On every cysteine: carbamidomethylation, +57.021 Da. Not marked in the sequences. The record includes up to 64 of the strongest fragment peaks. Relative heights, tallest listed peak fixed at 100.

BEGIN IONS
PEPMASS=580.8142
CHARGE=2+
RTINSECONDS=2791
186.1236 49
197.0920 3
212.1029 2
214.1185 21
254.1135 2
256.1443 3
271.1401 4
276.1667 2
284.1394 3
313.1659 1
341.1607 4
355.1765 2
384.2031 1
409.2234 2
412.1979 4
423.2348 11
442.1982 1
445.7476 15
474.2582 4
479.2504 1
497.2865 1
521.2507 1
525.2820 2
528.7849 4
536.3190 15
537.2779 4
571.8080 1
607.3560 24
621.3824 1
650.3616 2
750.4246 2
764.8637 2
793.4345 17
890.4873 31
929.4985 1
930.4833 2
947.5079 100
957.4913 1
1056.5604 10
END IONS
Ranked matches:
1. NVGPWAIFTR [very high]
PTMs: none; Formula: C55H81N15O13; Calculated mass: 1159.6138 Da; Precursor error: +0.0 ppm; Share of listed intensity explained: 89%; Cleavages seen: 7 of 9; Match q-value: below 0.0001
Fragment annotation: 947.5079 y8 | 186.1236 a2 | 890.4873 y7 | 607.3560 y5 | 214.1185 b2 | 793.4345 y6 | 445.7476 y7 2+ | 536.3190 y4 | 423.2348 y3 | 412.1979 internal-GPWA | 341.1607 internal-GPW | 474.2582 y8 2+ | 271.1401 b3 | 284.1394 internal-PW | 197.0920 b2-NH3 | 256.1443 internal-PW-CO | 254.1135 b3-NH3 | 276.1667 y2 | 930.4833 y8-NH3 | 355.1765 internal-PWA | 571.8080 precursor-H2O 2+ | 929.4985 y8-H2O

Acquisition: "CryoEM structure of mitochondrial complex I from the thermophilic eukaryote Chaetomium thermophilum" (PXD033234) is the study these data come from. The sample was prepared from Thermochaetoides thermophila. Sample conditions: material: purified mitochondrial complex I. The protease here was trypsin. For these measurements the instrument was Orbitrap Fusion Lumos and fragmentation was done by HCD.